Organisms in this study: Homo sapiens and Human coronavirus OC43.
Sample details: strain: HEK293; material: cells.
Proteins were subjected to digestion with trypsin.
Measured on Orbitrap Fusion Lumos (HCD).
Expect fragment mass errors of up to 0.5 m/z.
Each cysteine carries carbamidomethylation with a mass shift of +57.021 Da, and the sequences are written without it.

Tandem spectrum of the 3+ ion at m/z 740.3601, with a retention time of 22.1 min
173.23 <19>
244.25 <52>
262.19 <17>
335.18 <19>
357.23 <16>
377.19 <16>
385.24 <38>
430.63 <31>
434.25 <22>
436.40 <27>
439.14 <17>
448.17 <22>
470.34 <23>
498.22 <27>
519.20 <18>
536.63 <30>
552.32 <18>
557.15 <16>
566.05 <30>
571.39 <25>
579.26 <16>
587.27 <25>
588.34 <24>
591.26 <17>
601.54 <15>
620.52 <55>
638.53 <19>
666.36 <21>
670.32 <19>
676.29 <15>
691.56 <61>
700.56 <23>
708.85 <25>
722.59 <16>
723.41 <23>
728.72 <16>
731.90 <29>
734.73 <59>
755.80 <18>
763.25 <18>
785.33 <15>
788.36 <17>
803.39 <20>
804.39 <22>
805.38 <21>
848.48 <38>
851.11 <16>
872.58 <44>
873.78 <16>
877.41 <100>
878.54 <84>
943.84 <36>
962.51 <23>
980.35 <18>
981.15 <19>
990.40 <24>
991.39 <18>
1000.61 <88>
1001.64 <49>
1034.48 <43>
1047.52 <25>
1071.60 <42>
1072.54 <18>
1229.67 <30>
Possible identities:
- ERFENSNIGTAGASDVHVTSK 0.99
Chemical formula: C92H147N29O35; Monoisotopic mass: 2218.0614 Da; Share of listed intensity explained: 41%; Backbone bonds with an ion: 12 of 20; Source protein: A-kinase anchor protein 13 (AKAP13, Q12802); Location: 506-526; Protein's organism: Homo sapiens; Observed mass: 2218.058 Da; Order not shown by the fragments: E1-N5, S6-N7, G12-A13, T19-K21
Fragment ions:
y3+: 335.18
y4+: 434.25
y11++: 536.63
b10-H2O++: 566.05
y5+: 571.39
b11-H2O++: 601.54
y6+: 670.32
b5+: 676.29
b14-H2O++: 708.85
parent-H2O+++: 734.73
y7+: 785.33
y8+: 872.58
y8+ isotope: 873.78
b7+: 877.41
a8+: 962.51
b8+: 990.40
b8+ isotope: 991.39
y10+: 1000.61
y10+ isotope: 1001.64
b9+: 1047.52
y11+: 1071.60
y11+ isotope: 1072.54
y13+: 1229.67